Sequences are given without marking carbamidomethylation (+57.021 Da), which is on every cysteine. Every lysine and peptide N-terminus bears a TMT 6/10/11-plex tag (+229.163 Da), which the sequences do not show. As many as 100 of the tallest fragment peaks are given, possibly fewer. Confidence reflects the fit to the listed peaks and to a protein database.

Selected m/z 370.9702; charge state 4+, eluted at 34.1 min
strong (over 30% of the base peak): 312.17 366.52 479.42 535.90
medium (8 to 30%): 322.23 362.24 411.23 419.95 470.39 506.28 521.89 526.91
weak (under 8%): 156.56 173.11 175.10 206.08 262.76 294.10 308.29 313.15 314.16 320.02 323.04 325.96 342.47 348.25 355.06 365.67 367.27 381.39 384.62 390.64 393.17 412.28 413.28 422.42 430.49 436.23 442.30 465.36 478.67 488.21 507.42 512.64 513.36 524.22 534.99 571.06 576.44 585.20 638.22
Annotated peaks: 156.56 is y2++, 175.10 is y1+, 206.08 is y3++, 294.10 is y2-H2O+, 312.17 is y2+, 322.23 is b3++, 365.67 is b4++, 366.52 is parent-H2O++++, 411.23 is y3+, 412.28 is y3+ isotope, 419.95 is y7++, 422.42 is b5++, 470.39 is b6-H2O++, 479.42 is b6++, 506.28 is b2+, 507.42 is b2+ isotope, 526.91 is b7-H2O++, 535.90 is b7++
Candidate sequences:
  YLHSLNIVHR (99%)
Chemical formula: C65[13C]4H110N19[15N]O16
Error: +0.3 ppm
Cleavages seen: 8 of 9
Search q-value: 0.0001
Source protein: Serine/threonine-protein kinase DCLK1 (Dclk1, Q9JLM8)
Location: 517-526
Precursor neutral mass: 1479.852 Da

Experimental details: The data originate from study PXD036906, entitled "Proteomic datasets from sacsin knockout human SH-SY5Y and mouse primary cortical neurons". In terms of species, the sample is from Mus musculus. Lysates acetone precipitated, reduced, alkylated, trypsin digested, TMT labelled and mixed, high pH reversed-phase fractionated into 24 concatenated fractions; nanoLC C18 on Orbitrap Fusion Lumos in SPS-MS3 mode. Protease for the digest: trypsin. Fragmentation was done with CID. Fragment m/z values are accurate only to about 0.5.